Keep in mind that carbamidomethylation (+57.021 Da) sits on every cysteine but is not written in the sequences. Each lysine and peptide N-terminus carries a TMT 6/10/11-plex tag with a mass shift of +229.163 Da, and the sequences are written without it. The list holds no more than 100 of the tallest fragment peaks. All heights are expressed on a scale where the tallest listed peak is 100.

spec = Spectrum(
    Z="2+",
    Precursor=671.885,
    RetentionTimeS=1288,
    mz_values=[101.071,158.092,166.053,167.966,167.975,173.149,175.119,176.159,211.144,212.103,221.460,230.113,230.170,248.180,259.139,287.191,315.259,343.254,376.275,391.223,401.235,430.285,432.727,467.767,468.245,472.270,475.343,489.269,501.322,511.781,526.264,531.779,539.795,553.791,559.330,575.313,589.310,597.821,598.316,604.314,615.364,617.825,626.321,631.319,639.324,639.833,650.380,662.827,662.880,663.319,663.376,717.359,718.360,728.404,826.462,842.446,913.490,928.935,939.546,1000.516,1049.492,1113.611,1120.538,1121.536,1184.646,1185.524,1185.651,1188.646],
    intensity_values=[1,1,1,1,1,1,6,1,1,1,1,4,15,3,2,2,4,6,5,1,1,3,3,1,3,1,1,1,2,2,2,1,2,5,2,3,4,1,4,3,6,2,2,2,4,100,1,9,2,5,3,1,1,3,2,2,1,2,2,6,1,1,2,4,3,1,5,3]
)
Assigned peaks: y1 +R at 175.119, y6 at 728.404, y7 +N at 842.446, y8 +A at 913.490, y9 +S at 1000.516, b1 +L at 343.254, b2 +S at 430.285, b3 +A at 501.322, b4 +N at 615.364, b6 +PN at 826.462, b7 +L at 939.546, y1-NH3 at 158.092, y2-NH3 at 259.139, a1 at 315.259, parent-H2O^2+ at 662.880, parent-NH3^2+ at 663.376, imm Q at 101.071, intact tag at 230.170
Candidates, best first:
1) LSANPNLQTR (confidence 0.99)
Chemical formula: C54[13C]4H100N17[15N]O18; Matched intensity: 24%; Backbone bonds with an ion: 7 of 9; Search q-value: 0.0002

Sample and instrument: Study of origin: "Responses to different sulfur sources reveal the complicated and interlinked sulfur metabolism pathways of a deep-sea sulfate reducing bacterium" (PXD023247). Sample from Oceanidesulfovibrio marinus. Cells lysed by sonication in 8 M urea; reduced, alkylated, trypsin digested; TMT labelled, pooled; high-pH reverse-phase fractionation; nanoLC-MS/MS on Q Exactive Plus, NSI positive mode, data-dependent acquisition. The protein sample was treated with trypsin for digestion. Fragmentation by HCD; spectra measured on Q Exactive Plus.